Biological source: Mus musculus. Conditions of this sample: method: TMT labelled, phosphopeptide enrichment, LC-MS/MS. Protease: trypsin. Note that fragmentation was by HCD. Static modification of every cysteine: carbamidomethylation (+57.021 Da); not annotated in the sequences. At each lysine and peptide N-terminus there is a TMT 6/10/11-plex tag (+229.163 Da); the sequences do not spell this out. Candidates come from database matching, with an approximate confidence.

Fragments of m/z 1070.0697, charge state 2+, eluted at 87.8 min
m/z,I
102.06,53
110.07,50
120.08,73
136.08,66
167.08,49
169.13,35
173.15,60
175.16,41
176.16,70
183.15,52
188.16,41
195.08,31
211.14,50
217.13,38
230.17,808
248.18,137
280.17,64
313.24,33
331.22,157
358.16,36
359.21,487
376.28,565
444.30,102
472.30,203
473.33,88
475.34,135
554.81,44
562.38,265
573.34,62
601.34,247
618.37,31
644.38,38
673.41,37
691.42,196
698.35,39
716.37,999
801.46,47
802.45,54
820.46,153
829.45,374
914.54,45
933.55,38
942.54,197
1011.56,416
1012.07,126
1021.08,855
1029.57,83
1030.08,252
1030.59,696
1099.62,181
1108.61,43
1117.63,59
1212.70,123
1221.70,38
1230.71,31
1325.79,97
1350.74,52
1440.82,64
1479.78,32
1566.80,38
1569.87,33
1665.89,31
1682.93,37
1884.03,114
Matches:
#1 ELEDLLS[Phospho]PLEESVK - near certain, 99%
Formula: C86[13C]8H158N17[15N]2O34P | Backbone bonds with an ion: 13 of 13 | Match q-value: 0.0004 | Organism: Mus musculus | Residues the ladder does not order: none
Assignments: 102.06 E immonium, 183.15 int PL-CO, 211.14 int PL, 230.17 cleaved tag, 331.22 a1, 358.16 int LED, 359.21 b1, 376.28 y1, 444.30 a2, 472.30 b2, 475.34 y2, 562.38 y3, 573.34 a3, 601.34 b3, 673.41 y4-H2O, 691.42 y4, 698.35 b4-H2O, 716.37 b4, 801.46 a5, 802.45 y5-H2O, 820.46 y5, 829.45 b5, 914.54 a6, 933.55 y6, 942.54 b6, 1011.56 b7-H3PO4, 1021.08 parent-H3PO4^2, 1030.59 y7, 1099.62 y8-H3PO4, 1108.61 b8-H3PO4, 1212.70 y9-H3PO4, 1221.70 b9-H3PO4, 1325.79 y10-H3PO4, 1350.74 b10-H3PO4, 1440.82 y11-H3PO4, 1479.78 b11-H3PO4, 1566.80 b12-H3PO4, 1569.87 y12-H3PO4, 1665.89 b13-H3PO4, 1682.93 y13-H3PO4